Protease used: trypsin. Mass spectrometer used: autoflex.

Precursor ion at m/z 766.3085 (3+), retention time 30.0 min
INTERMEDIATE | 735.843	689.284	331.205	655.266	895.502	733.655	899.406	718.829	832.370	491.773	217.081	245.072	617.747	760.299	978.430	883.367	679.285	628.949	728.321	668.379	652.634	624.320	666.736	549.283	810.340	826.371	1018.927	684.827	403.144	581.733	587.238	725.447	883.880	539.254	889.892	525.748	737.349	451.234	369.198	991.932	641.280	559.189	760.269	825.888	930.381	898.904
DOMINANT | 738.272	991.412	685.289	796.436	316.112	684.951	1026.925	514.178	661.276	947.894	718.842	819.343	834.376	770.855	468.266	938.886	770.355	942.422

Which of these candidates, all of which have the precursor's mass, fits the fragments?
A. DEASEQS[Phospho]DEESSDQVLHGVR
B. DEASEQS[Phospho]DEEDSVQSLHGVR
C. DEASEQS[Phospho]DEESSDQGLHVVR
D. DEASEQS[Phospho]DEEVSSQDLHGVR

DEASEQS[Phospho]DEEDSVQSLHGVR, listed as B.

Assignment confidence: good
Fragment assignments: 991.412 -> y17(2+) | 685.289 -> y18(3+)+i | 796.436 -> y7 | 316.112 -> b3 | 684.951 -> y18(3+) | 1026.925 -> y18(2+) | 514.178 -> b5-H2O | 661.276 -> y17(3+) | 947.894 -> y16(2+) | 819.343 -> y14(2+) | 834.376 -> y15-H3PO4(2+) | 770.855 -> y14-H3PO4(2+)+i | 468.266 -> y4 | 938.886 -> y16-H2O(2+) | 770.355 -> y14-H3PO4(2+) | 942.422 -> y17-H3PO4(2+) | 735.843 -> y13(2+) | 331.205 -> y3 | 895.502 -> y8 | 733.655 -> precursor-H3PO4(3+) | 899.406 -> y16-H3PO4(2+)+i | 491.773 -> y9(2+) | 217.081 -> a2 | 245.072 -> b2 | 760.299 -> precursor-H2O(3+) | 883.367 -> y15(2+) | 668.379 -> y6 | 549.283 -> y10(2+) | 810.340 -> y14-H2O(2+) | 403.144 -> b4 | 451.234 -> y4-NH3 | 898.904 -> y16-H3PO4(2+)